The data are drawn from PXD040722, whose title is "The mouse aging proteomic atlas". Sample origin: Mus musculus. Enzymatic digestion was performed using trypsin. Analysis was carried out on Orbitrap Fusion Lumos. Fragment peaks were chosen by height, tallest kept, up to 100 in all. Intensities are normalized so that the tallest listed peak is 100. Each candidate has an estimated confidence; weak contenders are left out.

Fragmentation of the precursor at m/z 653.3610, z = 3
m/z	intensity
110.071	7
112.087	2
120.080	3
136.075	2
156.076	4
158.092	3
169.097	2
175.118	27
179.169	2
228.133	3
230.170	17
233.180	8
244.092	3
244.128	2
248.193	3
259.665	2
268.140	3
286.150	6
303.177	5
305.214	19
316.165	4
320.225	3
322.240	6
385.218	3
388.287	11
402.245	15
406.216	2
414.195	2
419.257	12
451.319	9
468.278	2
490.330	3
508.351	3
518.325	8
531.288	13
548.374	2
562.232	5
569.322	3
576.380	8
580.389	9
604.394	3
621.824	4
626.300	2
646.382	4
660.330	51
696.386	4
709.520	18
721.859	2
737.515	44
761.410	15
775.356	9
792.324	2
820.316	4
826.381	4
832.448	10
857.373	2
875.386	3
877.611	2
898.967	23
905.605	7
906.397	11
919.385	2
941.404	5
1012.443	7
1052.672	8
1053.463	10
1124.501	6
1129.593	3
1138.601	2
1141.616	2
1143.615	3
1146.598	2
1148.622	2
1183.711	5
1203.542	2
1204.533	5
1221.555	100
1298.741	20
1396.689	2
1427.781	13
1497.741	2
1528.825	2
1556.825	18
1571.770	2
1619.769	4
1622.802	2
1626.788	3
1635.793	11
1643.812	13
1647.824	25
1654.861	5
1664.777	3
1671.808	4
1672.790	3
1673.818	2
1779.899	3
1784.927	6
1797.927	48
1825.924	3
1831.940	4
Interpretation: [+304.2071]-K[+304.2071]PAFMDEEVQR
Certainty: 99%
Modifications: a TMTpro tag on the N-terminus and a TMTpro tag on K1 | Elemental formula: C74[13C]14H142N18[15N]4O25S | Share of listed intensity explained: 54% | Backbone bonds with an ion: 10 of 10 | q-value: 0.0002 | From protein: Small ribosomal subunit protein mS22 (Mrps22, Q9CXW2) | Protein's organism: Mus musculus | Measured neutral mass: 1957.061 Da
Assignments: R-NH3 immonium = 112.087, F immonium = 120.080, y1-NH3 = 158.092, int PA = 169.097, y1 = 175.118, int VQ = 228.133, y2-NH3 = 286.150, y2 = 303.177, cleaved tag = 305.214, int PAF = 316.165, y3-NH3 = 385.218, y3 = 402.245, b4-NH3 2+ = 518.325, y4 = 531.288, int PAFMD = 562.232, y5 = 660.330, a1 = 709.520, b1 = 737.515, y6 = 775.356, a3 = 877.611, b3 = 905.605, y7 = 906.397, b4 = 1052.672, y8 = 1053.463, y9 = 1124.501, b5 = 1183.711, y10-H2O = 1203.542, y10-NH3 = 1204.533, y10 = 1221.555, b6 = 1298.741, b7 = 1427.781, a8 = 1528.825, b8 = 1556.825